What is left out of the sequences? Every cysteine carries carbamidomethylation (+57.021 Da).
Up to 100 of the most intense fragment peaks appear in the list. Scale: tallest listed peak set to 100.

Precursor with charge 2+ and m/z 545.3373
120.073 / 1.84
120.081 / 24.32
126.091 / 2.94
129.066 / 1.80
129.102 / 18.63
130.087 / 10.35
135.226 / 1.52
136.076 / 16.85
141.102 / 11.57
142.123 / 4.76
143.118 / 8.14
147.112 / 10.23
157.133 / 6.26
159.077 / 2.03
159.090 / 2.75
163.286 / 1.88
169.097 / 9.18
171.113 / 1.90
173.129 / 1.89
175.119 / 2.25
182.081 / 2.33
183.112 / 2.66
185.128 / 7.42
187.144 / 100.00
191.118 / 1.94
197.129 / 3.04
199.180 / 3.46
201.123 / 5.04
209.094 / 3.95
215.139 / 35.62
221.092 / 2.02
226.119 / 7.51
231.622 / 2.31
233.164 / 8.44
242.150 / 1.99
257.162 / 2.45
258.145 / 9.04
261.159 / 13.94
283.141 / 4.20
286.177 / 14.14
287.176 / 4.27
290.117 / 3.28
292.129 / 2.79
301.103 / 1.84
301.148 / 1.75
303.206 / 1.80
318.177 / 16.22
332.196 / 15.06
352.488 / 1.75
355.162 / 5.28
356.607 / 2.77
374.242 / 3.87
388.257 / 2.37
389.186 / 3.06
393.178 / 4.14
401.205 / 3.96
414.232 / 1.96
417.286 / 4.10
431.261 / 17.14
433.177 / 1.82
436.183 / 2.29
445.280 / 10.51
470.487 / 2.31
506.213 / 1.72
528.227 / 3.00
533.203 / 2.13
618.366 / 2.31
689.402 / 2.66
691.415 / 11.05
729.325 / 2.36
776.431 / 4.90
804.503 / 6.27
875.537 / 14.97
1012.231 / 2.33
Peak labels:
147.112  y1
261.159  y2
318.177  y3
431.261  y4
691.415  y6
804.503  y7
875.537  y8
215.139  b2
286.177  b3
129.102  y1-H2O
130.087  y1-NH3
301.148  y3-NH3
414.232  y4-NH3
197.129  b2-H2O
187.144  a2
143.118  int IG-CO
157.133  int LA-CO
171.113  int IG
185.128  int LA
332.196  int ALF
374.242  int LFI
445.280  int LALF
120.081  Imm-F
Best candidate: TLALFIIGNK (0.99)
Theoretical neutral mass: 1088.6594 Da; Precursor mass error: +0.6 ppm; Bonds covered: 7 of 9; Observed mass: 1088.660 Da; Order taken from the database: T1-L2, F5-I6
Likely also present: QYTPQEISAMVLQK (3+, m/z 545.95): b2 292.129, y3 388.257, b3 393.178, y5 618.366, y6 689.402, y7 776.431

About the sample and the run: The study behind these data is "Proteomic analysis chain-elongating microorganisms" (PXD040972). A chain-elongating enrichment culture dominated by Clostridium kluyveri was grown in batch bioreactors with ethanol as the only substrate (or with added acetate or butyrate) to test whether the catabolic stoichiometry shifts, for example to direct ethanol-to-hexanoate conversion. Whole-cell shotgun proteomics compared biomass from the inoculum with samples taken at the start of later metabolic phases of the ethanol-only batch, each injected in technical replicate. Cell pellets lysed by bead beating in TEAB/NaDOC/B-PER, TCA precipitation, reduction, alkylation, trypsin digestion, HLB SPE; nanoLC C18 (EASY-nLC 1200) with Q Exactive Plus Orbitrap, DDA top 10, label-free quantification. Conditions of this sample: organism: Clostridium kluyveri-dominated enrichment culture; material: cell pellet; medium: mineral medium. Protein digestion was performed with trypsin. Fragmentation: HCD.